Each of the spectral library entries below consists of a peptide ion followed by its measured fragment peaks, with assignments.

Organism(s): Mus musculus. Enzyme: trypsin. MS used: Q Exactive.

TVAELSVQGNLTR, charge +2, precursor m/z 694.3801
130.086	2	?
134.207	2	?
147.113	3	?
160.289	2	?
167.092	3	?
173.092	3	AE-CO internal
173.129	75	a2
175.119	10	y1
183.113	3	b2-H2O
185.129	4	?
201.087	25	AE internal
201.123	45	b2
204.134	3	?
228.134	3	VQ internal
254.149	5	b3-H2O
272.160	12	b3
276.167	4	y2
299.172	3	?
314.171	5	AEL internal
383.192	5	b4-H2O
397.208	3	?
401.204	13	b4
423.353	3	?
440.250	4	?
560.314	26	y5
562.234	4	?
569.292	3	?
628.340	11	?
671.350	11	y6-NH3
688.373	49	y6
749.370	4	?
787.442	39	y7
848.435	14	?
874.474	100	y8
987.560	41	y9
1116.600	29	y10
1187.639	75	y11
Certainty: confident

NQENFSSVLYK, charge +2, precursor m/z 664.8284
130.086	15	y1-NH3
132.077	39	?
136.076	52	imm(Y)
147.113	24	y1
175.119	12	?
181.061	9	?
184.072	12	?
198.087	6	?
209.056	32	?
226.082	62	b2-NH3
241.082	6	?
243.109	60	b2
245.092	6	?
248.103	8	?
249.160	7	?
256.129	8	SSV-H2O internal
262.118	12	NF internal
263.103	19	?
274.140	7	SSV internal
274.187	22	?
292.165	8	y2-H2O
296.087	10	?
308.124	100	?
310.104	6	?
310.176	67	y2
336.119	22	?
337.114	15	?
338.098	14	?
355.125	21	b3-NH3
372.151	22	b3
387.224	9	SSVL internal
423.260	54	y3
451.157	7	?
452.140	7	?
465.161	8	?
474.198	7	?
502.193	7	?
504.278	12	?
517.240	9	?
522.329	18	y4
529.206	8	?
547.214	7	?
598.226	7	?
598.802	10	y10-H2O^2+
609.360	31	y5
617.362	11	?
628.273	7	?
629.254	7	?
638.799	10	?
646.283	8	?
696.393	68	y6
704.393	32	?
775.430	23	?
843.461	42	y7
862.463	60	?
957.504	66	y8
973.497	8	?
974.502	13	?
991.505	53	?
992.508	70	?
1068.535	13	y9-H2O
1086.547	63	y9
1096.532	7	?
1224.589	21	?
Certainty: confident

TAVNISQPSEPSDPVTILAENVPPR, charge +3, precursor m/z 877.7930
167.082	5	?
173.092	5	b2
175.119	22	y1
181.601	5	?
228.134	7	NI internal
296.124	8	?
298.176	6	PVT internal
300.119	11	PSD internal
351.211	6	y3-H2O
352.197	11	y3-NH3
369.224	100	y3
370.170	7	?
386.202	12	b4
393.248	8	?
469.239	8	?
471.291	7	a5
499.287	22	b5
582.336	18	y5
583.284	7	?
613.247	31	PSEPSD internal
696.368	29	b7-H2O
711.375	43	y6
714.374	45	b7
782.414	89	y7
892.404	24	?
895.498	61	y8
960.505	8	?
1006.494	8	?
1008.579	20	y9
1109.630	43	y10
1305.748	37	y12
1550.784	9	?
2033.159	9	?
Certainty: confident

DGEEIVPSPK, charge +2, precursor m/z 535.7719
130.050	7	?
130.086	4	y1-NH3
141.066	6	?
145.061	12	a2
147.113	9	y1
157.097	5	PS-CO internal
158.092	9	?
159.076	5	GE-CO internal
167.082	4	PS-H2O internal
173.056	23	b2
185.092	6	PS internal
186.087	6	?
187.071	12	GE internal
197.129	6	VP internal
215.139	5	EI-CO internal
226.155	15	y2-H2O
238.082	8	?
241.082	14	EE-H2O internal
243.135	5	EI internal
244.166	79	y2
246.156	4	?
256.093	7	?
259.093	12	EE internal
267.061	5	?
274.103	5	a3
281.051	5	?
284.088	16	b3-H2O
298.103	5	GEE-H2O internal
299.062	13	?
302.098	25	b3
313.187	3	y3-H2O
315.130	4	?
316.114	5	GEE internal
326.171	3	?
331.197	18	y3
331.233	5	?
341.182	18	?
344.976	3	?
354.166	5	?
367.125	4	?
395.120	5	?
410.240	39	y4-H2O
413.130	11	b4-H2O
415.036	3	?
428.250	100	y4
431.141	23	b4
460.276	7	?
498.218	3	?
503.257	4	?
509.309	6	y5-H2O
527.319	55	y5
544.226	4	b5
573.360	6	?
640.403	35	y6
644.398	6	?
715.408	3	?
751.434	12	y7-H2O
758.440	11	?
769.446	39	y7
772.417	5	?
869.472	3	?
887.483	11	?
898.492	4	y8
968.504	11	?
Certainty: confident